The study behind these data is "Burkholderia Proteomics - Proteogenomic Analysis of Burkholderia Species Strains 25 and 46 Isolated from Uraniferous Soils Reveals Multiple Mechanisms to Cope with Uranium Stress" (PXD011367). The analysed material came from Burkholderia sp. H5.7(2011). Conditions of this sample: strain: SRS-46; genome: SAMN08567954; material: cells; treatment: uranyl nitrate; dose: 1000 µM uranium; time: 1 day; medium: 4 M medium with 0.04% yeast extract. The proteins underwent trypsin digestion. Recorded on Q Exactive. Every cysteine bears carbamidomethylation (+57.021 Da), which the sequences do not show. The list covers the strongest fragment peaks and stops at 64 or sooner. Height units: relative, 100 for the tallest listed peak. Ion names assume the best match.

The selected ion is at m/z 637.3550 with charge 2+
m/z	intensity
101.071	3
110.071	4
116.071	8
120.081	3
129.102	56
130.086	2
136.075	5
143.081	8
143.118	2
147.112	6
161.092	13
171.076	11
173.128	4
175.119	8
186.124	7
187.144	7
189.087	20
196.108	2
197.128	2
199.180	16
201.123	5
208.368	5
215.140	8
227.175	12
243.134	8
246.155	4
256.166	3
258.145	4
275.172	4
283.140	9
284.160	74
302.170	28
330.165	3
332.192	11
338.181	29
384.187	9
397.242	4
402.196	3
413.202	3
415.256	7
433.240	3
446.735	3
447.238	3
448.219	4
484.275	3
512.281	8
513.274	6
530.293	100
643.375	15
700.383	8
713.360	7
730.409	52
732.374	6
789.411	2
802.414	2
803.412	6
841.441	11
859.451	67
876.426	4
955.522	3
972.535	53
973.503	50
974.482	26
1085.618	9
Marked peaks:
m/z 147.112: y1
m/z 275.172: y2
m/z 332.192: y3
m/z 433.240: y4
m/z 530.293: y5
m/z 643.375: y6
m/z 730.409: y7
m/z 859.451: y8
m/z 972.535: y9
m/z 1085.618: y10
m/z 189.087: b2
m/z 302.170: b3
m/z 415.256: b4
m/z 129.102: y1-18
m/z 130.086: y1-17
m/z 258.145: y2-17
m/z 512.281: y5-18
m/z 841.441: y8-18
m/z 171.076: b2-18
m/z 284.160: b3-18
m/z 397.242: b4-18
m/z 161.092: a2
m/z 173.128: internal-SL-28
m/z 187.144: internal-TI-28
m/z 197.128: internal-TI-18
m/z 199.180: internal-IL-28
m/z 201.123: internal-SL
m/z 215.140: internal-TI
m/z 227.175: internal-IL
m/z 243.134: internal-LE
m/z 330.165: internal-LES
m/z 384.187: internal-PTGQ
m/z 101.071: imm Q
Plausible peptides:
  STILESLPTGQK (prob. 0.99)
PTMs: none
Theoretical neutral mass: 1272.6925 Da
Explained intensity: 73%
Backbone bonds with an ion: 10 of 11
Neutral mass: 1272.695 Da